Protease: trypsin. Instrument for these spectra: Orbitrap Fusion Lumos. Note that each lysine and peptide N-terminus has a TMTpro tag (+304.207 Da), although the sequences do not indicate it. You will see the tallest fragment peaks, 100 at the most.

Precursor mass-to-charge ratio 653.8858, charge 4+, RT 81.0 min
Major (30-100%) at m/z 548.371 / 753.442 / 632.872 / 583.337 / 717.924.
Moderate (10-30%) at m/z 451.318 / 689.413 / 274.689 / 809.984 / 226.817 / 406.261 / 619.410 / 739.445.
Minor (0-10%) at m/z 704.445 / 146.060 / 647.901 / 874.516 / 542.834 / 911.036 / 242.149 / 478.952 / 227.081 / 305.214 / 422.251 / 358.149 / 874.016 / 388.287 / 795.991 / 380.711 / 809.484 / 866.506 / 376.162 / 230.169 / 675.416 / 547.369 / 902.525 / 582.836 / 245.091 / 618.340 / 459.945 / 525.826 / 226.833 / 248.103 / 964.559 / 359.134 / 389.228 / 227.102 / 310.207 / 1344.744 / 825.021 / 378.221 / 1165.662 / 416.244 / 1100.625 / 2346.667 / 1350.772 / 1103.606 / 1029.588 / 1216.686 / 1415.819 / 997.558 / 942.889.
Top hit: TPDKDVIGAIQGW(kyn)APK [highly likely, 90%]
Modified residues: oxidation to kynurenine on W13
Formula: C100[13C]21H197N23[15N]6O33
Mass error: -0.5 ppm
Matched intensity: 76%
Bond coverage: 14 of 15
Protein: Protease (Bd1077, Q6MNZ5)
Residues: 28-43
Taxon: Bdellovibrio bacteriovorus
Measured neutral mass: 2611.514 Da
Order taken from the database: P2-D3
Explained peaks: 242.149 (IQ internal); 248.103 (GW(kyn) internal); 274.689 (y2²⁺); 305.214 (tag ion); 310.207 (y3²⁺); 376.162 (QGW(kyn) internal); 406.261 (b1); 451.318 (y1); 525.826 (b4²⁺); 548.371 (y2); 583.337 (b5²⁺); 618.340 (b3); 619.410 (y3); 632.872 (b6²⁺); 689.413 (b7²⁺); 717.924 (b8²⁺); 753.442 (b9²⁺); 809.484 (y4); 809.984 (b10²⁺); 866.506 (y5); 874.016 (b11²⁺); 874.516 (b11²⁺+i); 902.525 (b12²⁺); 997.558 (b13²⁺); 1165.662 (b5)